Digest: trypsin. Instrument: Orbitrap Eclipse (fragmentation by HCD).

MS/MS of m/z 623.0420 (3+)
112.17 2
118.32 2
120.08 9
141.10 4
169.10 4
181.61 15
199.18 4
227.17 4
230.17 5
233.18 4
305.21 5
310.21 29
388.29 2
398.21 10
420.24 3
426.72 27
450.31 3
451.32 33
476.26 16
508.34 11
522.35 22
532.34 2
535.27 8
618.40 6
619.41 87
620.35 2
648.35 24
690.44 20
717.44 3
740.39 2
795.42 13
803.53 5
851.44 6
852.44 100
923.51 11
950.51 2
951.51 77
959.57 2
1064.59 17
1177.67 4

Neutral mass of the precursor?
With 1.00728 as the proton mass, (m/z − 1.00728) × 3 = 1866.104 Da.

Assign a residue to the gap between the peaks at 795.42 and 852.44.
The gap amounts to 57.02; the matching residue is glycine (G) at residue mass 57.02.

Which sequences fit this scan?
[TMTpro]-DDLFGVILAPAK[TMTpro]
Confidence: 0.99

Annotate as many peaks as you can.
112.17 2 none
118.32 2 none
120.08 9 imm F
141.10 4 int. AP-CO
169.10 4 int. AP
181.61 15 none
199.18 4 int. IL-CO
227.17 4 int. IL
230.17 5 none
233.18 4 none
305.21 5 intact tag
310.21 29 y3++
388.29 2 none
398.21 10 none
420.24 3 b1
426.72 27 none
450.31 3 none
451.32 33 y1
476.26 16 none
508.34 11 y7++
522.35 22 y2
532.34 2 none
535.27 8 b2
618.40 6 none
619.41 87 y3
620.35 2 a3
648.35 24 b3
690.44 20 y4
717.44 3 none
740.39 2 none
795.42 13 b4
803.53 5 y5
851.44 6 none
852.44 100 b5
923.51 11 a6
950.51 2 none
951.51 77 b6
959.57 2 none
1064.59 17 b7
1177.67 4 b8

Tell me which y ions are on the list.
y1, y2, y3, y4, y5 and y7.

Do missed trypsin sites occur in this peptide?
There are none.